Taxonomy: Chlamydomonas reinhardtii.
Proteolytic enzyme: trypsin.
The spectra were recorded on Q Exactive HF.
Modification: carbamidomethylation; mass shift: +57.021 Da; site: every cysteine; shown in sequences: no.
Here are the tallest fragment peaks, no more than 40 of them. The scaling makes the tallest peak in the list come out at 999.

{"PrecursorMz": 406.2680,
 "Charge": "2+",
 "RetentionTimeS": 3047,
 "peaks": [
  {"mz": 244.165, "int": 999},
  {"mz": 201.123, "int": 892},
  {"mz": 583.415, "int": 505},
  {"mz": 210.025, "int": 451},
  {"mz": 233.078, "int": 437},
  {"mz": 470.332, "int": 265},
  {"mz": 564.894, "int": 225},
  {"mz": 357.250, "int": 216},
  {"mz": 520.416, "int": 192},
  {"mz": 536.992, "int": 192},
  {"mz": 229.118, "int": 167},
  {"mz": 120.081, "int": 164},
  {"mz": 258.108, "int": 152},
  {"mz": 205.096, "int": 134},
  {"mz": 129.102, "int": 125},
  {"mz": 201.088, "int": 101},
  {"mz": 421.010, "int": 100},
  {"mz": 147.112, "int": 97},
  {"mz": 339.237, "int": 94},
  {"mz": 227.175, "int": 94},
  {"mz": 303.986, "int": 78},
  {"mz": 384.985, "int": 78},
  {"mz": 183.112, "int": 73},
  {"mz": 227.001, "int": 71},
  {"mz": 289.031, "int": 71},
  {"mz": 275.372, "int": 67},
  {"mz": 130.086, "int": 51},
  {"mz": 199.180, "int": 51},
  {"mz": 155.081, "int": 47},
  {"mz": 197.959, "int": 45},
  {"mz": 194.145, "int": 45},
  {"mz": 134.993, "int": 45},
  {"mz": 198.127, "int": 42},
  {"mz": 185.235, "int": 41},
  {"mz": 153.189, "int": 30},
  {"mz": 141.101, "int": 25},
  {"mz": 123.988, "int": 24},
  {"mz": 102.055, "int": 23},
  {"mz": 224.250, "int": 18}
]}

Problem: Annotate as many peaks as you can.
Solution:
* 129.102 = y1-18
* 130.086 = y1-17
* 147.112 = y1
* 199.180 = int. LL-28
* 201.123 = a2
* 227.175 = int. LL
* 229.118 = b2
* 244.165 = y2
* 339.237 = y3-18
* 357.250 = y3
* 470.332 = y4
* 583.415 = y5

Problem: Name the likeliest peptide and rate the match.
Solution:
#1 DLLLLPK (secure, 98%)